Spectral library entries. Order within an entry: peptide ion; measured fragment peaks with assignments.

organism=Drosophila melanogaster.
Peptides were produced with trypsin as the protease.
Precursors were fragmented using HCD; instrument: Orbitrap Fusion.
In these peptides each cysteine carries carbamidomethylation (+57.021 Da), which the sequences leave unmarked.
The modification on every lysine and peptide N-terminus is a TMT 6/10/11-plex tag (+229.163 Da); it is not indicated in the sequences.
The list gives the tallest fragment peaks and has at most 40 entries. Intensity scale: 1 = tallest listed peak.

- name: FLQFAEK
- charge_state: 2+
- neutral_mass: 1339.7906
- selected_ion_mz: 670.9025
mz: 110.071 | rel: 0.130
mz: 120.081 | rel: 0.204 | assignment: imm(F)
mz: 136.076 | rel: 0.110
mz: 159.091 | rel: 0.081
mz: 176.159 | rel: 0.076
mz: 215.539 | rel: 0.055
mz: 227.965 | rel: 0.150
mz: 230.170 | rel: 1.000 | assignment: whole tag
mz: 230.178 | rel: 0.067
mz: 242.150 | rel: 0.063 | assignment: internal-LQ
mz: 349.244 | rel: 0.177 | assignment: a1
mz: 376.275 | rel: 0.308 | assignment: y1
mz: 377.238 | rel: 0.415 | assignment: b1
mz: 389.218 | rel: 0.056 | assignment: internal-LQF
mz: 459.239 | rel: 0.061
mz: 462.328 | rel: 0.078 | assignment: a2
mz: 490.323 | rel: 0.224 | assignment: b2
mz: 505.318 | rel: 0.082 | assignment: y2
mz: 567.849 | rel: 0.062
mz: 568.350 | rel: 0.101
mz: 572.325 | rel: 0.088
mz: 576.356 | rel: 0.194 | assignment: y3
mz: 615.385 | rel: 0.107
mz: 618.380 | rel: 0.247 | assignment: b3
mz: 661.896 | rel: 0.068 | assignment: prec-H2O++
mz: 666.347 | rel: 0.082
mz: 723.423 | rel: 0.229 | assignment: y4
mz: 737.456 | rel: 0.067 | assignment: a4
mz: 765.450 | rel: 0.160 | assignment: b4
mz: 834.456 | rel: 0.062 | assignment: y5-NH3
mz: 836.491 | rel: 0.084 | assignment: b5
mz: 851.485 | rel: 0.150 | assignment: y5
mz: 857.532 | rel: 0.062
mz: 915.727 | rel: 0.056
mz: 964.568 | rel: 0.154 | assignment: y6
mz: 965.531 | rel: 0.057 | assignment: b6
mz: 1111.634 | rel: 0.101
mz: 1182.673 | rel: 0.192
mz: 1186.676 | rel: 0.092
mz: 1210.978 | rel: 0.057
Estimated confidence: high, 99%

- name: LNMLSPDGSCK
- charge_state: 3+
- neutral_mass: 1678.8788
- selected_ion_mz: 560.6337
mz: 110.071 | rel: 0.183
mz: 117.105 | rel: 0.123
mz: 120.081 | rel: 0.149
mz: 120.133 | rel: 0.143
mz: 133.043 | rel: 0.184 | assignment: imm(C(cam))
mz: 136.076 | rel: 0.402
mz: 141.026 | rel: 0.117
mz: 159.092 | rel: 0.295
mz: 175.119 | rel: 0.372
mz: 176.159 | rel: 0.171
mz: 185.174 | rel: 0.141
mz: 199.652 | rel: 0.311
mz: 213.086 | rel: 0.145
mz: 214.155 | rel: 0.160
mz: 227.963 | rel: 0.482
mz: 228.135 | rel: 0.127
mz: 230.169 | rel: 1.000 | assignment: whole tag
mz: 264.173 | rel: 0.168
mz: 295.167 | rel: 0.135
mz: 315.260 | rel: 0.162 | assignment: a1
mz: 343.253 | rel: 0.160 | assignment: b1
mz: 359.106 | rel: 0.149
mz: 376.275 | rel: 0.894 | assignment: y1
mz: 457.297 | rel: 0.539 | assignment: b2
mz: 473.008 | rel: 0.142
mz: 478.296 | rel: 0.136
mz: 489.362 | rel: 0.146
mz: 536.307 | rel: 0.252 | assignment: y2
mz: 570.348 | rel: 0.140
mz: 588.338 | rel: 0.444 | assignment: b3
mz: 644.383 | rel: 0.211
mz: 668.753 | rel: 0.123
mz: 673.427 | rel: 0.244
mz: 680.363 | rel: 0.231 | assignment: y4
mz: 733.457 | rel: 0.128
mz: 777.512 | rel: 0.202
mz: 788.449 | rel: 0.167 | assignment: b5
mz: 795.389 | rel: 0.301 | assignment: y5
mz: 961.626 | rel: 0.268
mz: 1095.848 | rel: 0.145
Estimated confidence: high, 99%

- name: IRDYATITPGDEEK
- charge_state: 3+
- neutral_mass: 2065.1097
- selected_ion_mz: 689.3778
mz: 136.076 | rel: 0.142 | assignment: imm(Y)
mz: 155.081 | rel: 0.164 | assignment: internal-PG
mz: 230.170 | rel: 0.851 | assignment: whole tag
mz: 231.061 | rel: 0.138
mz: 270.108 | rel: 0.261 | assignment: internal-PGD
mz: 307.694 | rel: 0.394 | assignment: b3++
mz: 376.275 | rel: 0.663 | assignment: y1
mz: 410.747 | rel: 0.161
mz: 452.234 | rel: 0.360 | assignment: y6++
mz: 453.254 | rel: 0.163
mz: 461.271 | rel: 0.331
mz: 466.263 | rel: 0.276 | assignment: b6-H2O++
mz: 475.268 | rel: 0.482 | assignment: b6++
mz: 505.318 | rel: 0.423 | assignment: y2
mz: 517.813 | rel: 0.337
mz: 531.811 | rel: 0.203 | assignment: b7++
mz: 532.312 | rel: 0.205 | assignment: b7++ iso1
mz: 549.841 | rel: 0.157
mz: 568.838 | rel: 0.167
mz: 573.328 | rel: 0.175 | assignment: b8-H2O++
mz: 573.831 | rel: 0.321
mz: 582.333 | rel: 0.136 | assignment: b8++
mz: 582.835 | rel: 0.151 | assignment: b8++ iso1
mz: 597.356 | rel: 0.169 | assignment: b3-NH3
mz: 616.350 | rel: 0.134 | assignment: y3-H2O
mz: 634.360 | rel: 0.526 | assignment: y3
mz: 749.388 | rel: 0.314 | assignment: y4
mz: 806.408 | rel: 0.789 | assignment: y5
mz: 831.456 | rel: 0.136 | assignment: b5-NH3
mz: 903.461 | rel: 1.000 | assignment: y6
mz: 905.511 | rel: 0.149
mz: 921.535 | rel: 0.190 | assignment: a6
mz: 931.521 | rel: 0.167 | assignment: b6-H2O
mz: 932.514 | rel: 0.236
mz: 949.529 | rel: 0.423 | assignment: b6
mz: 955.000 | rel: 0.135
mz: 1034.618 | rel: 0.232
mz: 1035.621 | rel: 0.308
mz: 1135.666 | rel: 0.232
mz: 1136.669 | rel: 0.276
Estimated confidence: high, 99%

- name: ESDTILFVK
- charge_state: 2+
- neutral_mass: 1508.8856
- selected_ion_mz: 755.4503
mz: 120.081 | rel: 0.557 | assignment: imm(F)
mz: 159.092 | rel: 0.147
mz: 175.119 | rel: 0.143
mz: 176.160 | rel: 0.073
mz: 188.160 | rel: 0.080
mz: 227.102 | rel: 0.081
mz: 227.961 | rel: 0.087
mz: 230.170 | rel: 1.000 | assignment: whole tag
mz: 233.164 | rel: 0.376 | assignment: internal-LF-CO
mz: 240.097 | rel: 0.113
mz: 261.159 | rel: 0.091 | assignment: internal-LF
mz: 331.217 | rel: 0.122 | assignment: a1
mz: 355.124 | rel: 0.140
mz: 359.212 | rel: 0.218 | assignment: b1
mz: 376.275 | rel: 0.717 | assignment: y1
mz: 432.257 | rel: 0.080
mz: 446.245 | rel: 0.079 | assignment: b2
mz: 463.307 | rel: 0.391
mz: 475.344 | rel: 0.183 | assignment: y2
mz: 561.272 | rel: 0.566 | assignment: b3
mz: 576.393 | rel: 0.141
mz: 622.412 | rel: 0.331 | assignment: y3
mz: 644.310 | rel: 0.086 | assignment: b4-H2O
mz: 662.319 | rel: 0.473 | assignment: b4
mz: 705.434 | rel: 0.185
mz: 735.497 | rel: 0.279 | assignment: y4
mz: 746.445 | rel: 0.069 | assignment: prec-H2O++
mz: 747.408 | rel: 0.168 | assignment: a5
mz: 757.393 | rel: 0.072 | assignment: b5-H2O
mz: 775.403 | rel: 0.488 | assignment: b5
mz: 820.461 | rel: 0.166
mz: 827.307 | rel: 0.073
mz: 888.487 | rel: 0.468 | assignment: b6
mz: 949.629 | rel: 0.177 | assignment: y6
mz: 1035.555 | rel: 0.269 | assignment: b7
mz: 1134.621 | rel: 0.116 | assignment: b8
mz: 1151.688 | rel: 0.111 | assignment: y8
mz: 1351.772 | rel: 0.171
mz: 1352.769 | rel: 0.176
mz: 1354.778 | rel: 0.117
Estimated confidence: high, 99%

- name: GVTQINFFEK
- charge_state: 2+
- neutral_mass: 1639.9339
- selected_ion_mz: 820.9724
mz: 120.081 | rel: 0.138 | assignment: imm(F)
mz: 136.075 | rel: 0.055
mz: 176.159 | rel: 0.089
mz: 188.159 | rel: 0.081
mz: 227.959 | rel: 0.072
mz: 230.170 | rel: 1.000 | assignment: whole tag
mz: 259.195 | rel: 0.067 | assignment: a1
mz: 287.191 | rel: 0.266 | assignment: b1
mz: 358.265 | rel: 0.264 | assignment: a2
mz: 376.275 | rel: 0.422 | assignment: y1
mz: 386.259 | rel: 0.205 | assignment: b2
mz: 459.309 | rel: 0.060 | assignment: a3
mz: 487.307 | rel: 0.248 | assignment: b3
mz: 504.334 | rel: 0.082
mz: 505.317 | rel: 0.198 | assignment: y2
mz: 587.370 | rel: 0.129 | assignment: a4
mz: 597.351 | rel: 0.061 | assignment: b4-H2O
mz: 612.348 | rel: 0.065
mz: 615.366 | rel: 0.624 | assignment: b4
mz: 652.386 | rel: 0.198 | assignment: y3
mz: 700.454 | rel: 0.109 | assignment: a5
mz: 728.449 | rel: 0.220 | assignment: b5
mz: 799.454 | rel: 0.180 | assignment: y4
mz: 812.458 | rel: 0.114 | assignment: prec-NH3++
mz: 842.491 | rel: 0.290 | assignment: b6
mz: 913.497 | rel: 0.315 | assignment: y5
mz: 961.554 | rel: 0.076
mz: 989.561 | rel: 0.189 | assignment: b7
mz: 1026.581 | rel: 0.153 | assignment: y6
mz: 1028.643 | rel: 0.073
mz: 1065.602 | rel: 0.052
mz: 1136.611 | rel: 0.101
mz: 1255.686 | rel: 0.096 | assignment: y8
mz: 1265.661 | rel: 0.100 | assignment: b9
mz: 1411.758 | rel: 0.070
mz: 1465.773 | rel: 0.060
mz: 1482.801 | rel: 0.257
mz: 1484.793 | rel: 0.075
mz: 1485.824 | rel: 0.117
mz: 1486.797 | rel: 0.120
Estimated confidence: high, 99%

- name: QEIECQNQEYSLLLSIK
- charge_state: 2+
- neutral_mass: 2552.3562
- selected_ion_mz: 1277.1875
mz: 136.076 | rel: 0.180 | assignment: imm(Y)
mz: 138.055 | rel: 0.186
mz: 175.119 | rel: 0.110
mz: 227.958 | rel: 0.251
mz: 230.169 | rel: 1.000 | assignment: whole tag
mz: 330.234 | rel: 0.151 | assignment: a1
mz: 358.228 | rel: 0.358 | assignment: b1
mz: 376.275 | rel: 0.752 | assignment: y1
mz: 433.298 | rel: 0.104
mz: 459.277 | rel: 0.122 | assignment: a2
mz: 487.272 | rel: 0.689 | assignment: b2
mz: 489.359 | rel: 0.296 | assignment: y2
mz: 572.359 | rel: 0.123 | assignment: a3
mz: 576.392 | rel: 0.618 | assignment: y3
mz: 600.354 | rel: 0.386 | assignment: b3
mz: 630.297 | rel: 0.132
mz: 632.346 | rel: 0.188
mz: 689.476 | rel: 0.415 | assignment: y4
mz: 694.819 | rel: 0.157
mz: 729.398 | rel: 0.533 | assignment: b4
mz: 802.560 | rel: 0.311 | assignment: y5
mz: 840.466 | rel: 0.125
mz: 846.507 | rel: 0.095
mz: 861.435 | rel: 0.110 | assignment: a5
mz: 889.425 | rel: 0.299 | assignment: b5
mz: 915.644 | rel: 0.185 | assignment: y6
mz: 953.553 | rel: 0.122
mz: 1002.675 | rel: 0.245 | assignment: y7
mz: 1017.485 | rel: 0.407 | assignment: b6
mz: 1103.533 | rel: 0.110 | assignment: a7
mz: 1131.528 | rel: 0.242 | assignment: b7
mz: 1165.736 | rel: 0.179 | assignment: y8
mz: 1259.592 | rel: 0.124 | assignment: b8
mz: 1268.668 | rel: 0.163 | assignment: prec-NH3++
mz: 1294.782 | rel: 0.124 | assignment: y9
mz: 1388.631 | rel: 0.239 | assignment: b9
mz: 1422.831 | rel: 0.111 | assignment: y10
mz: 1551.695 | rel: 0.188 | assignment: b10
mz: 1638.735 | rel: 0.170 | assignment: b11
mz: 1864.877 | rel: 0.137
Estimated confidence: high, 99%